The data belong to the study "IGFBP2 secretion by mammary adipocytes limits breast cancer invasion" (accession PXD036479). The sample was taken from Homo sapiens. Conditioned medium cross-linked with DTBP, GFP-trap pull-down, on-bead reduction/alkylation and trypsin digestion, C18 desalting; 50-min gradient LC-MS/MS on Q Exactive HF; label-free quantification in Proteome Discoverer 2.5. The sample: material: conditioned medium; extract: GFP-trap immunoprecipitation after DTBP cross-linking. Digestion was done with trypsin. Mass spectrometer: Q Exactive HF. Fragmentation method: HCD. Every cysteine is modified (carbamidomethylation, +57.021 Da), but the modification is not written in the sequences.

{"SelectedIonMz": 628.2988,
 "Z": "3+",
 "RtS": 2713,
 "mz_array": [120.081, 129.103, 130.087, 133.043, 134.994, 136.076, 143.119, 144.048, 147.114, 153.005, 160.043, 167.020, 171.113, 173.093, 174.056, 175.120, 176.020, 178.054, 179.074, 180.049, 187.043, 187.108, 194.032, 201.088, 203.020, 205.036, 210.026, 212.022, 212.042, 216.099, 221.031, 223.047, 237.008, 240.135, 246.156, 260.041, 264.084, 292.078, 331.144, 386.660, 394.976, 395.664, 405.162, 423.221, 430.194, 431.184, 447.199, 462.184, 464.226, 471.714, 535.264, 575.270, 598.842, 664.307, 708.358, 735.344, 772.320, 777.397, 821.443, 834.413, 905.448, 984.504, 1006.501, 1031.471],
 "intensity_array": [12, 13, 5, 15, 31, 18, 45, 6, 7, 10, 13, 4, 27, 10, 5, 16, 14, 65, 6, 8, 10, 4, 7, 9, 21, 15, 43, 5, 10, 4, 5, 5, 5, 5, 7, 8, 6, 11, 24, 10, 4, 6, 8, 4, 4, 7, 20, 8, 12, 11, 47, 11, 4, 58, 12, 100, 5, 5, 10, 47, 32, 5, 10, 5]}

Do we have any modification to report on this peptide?
Yes, the peptide carries dioxidation on W15.

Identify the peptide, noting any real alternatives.
AVCMLSNTTAVAEAW[Dioxidation]AR
Assignment confidence: good, 90%

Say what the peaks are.
imm(C(cam)) at 133.043, a2 at 143.119, b2 at 171.113, internal-TA at 173.093, y1 at 175.120, internal-AE at 201.088, internal-NT at 216.099, y2 at 246.156, internal-CM-CO at 264.084, internal-CM at 292.078, b3 at 331.144, internal-CML at 405.162, y3-NH3 at 447.199, b4 at 462.184, y3 at 464.226, y4 at 535.264, b5 at 575.270, y5 at 664.307, y6 at 735.344, y7 at 834.413, y8 at 905.448, y9 at 1006.501, b10-H2O at 1031.471

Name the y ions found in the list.
y1, y2, y3, y4, y5, y6, y7, y8 and y9.

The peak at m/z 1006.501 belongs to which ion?
The signal at m/z 1006.501 is annotated y9: the last 9 residues (TAVAEAWAR), charge 1+.

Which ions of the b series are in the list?
b2, b3, b4 and b5.

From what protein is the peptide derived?
Tubulin alpha-1C chain (TUBA1C, Q9BQE3), residues 374 to 390.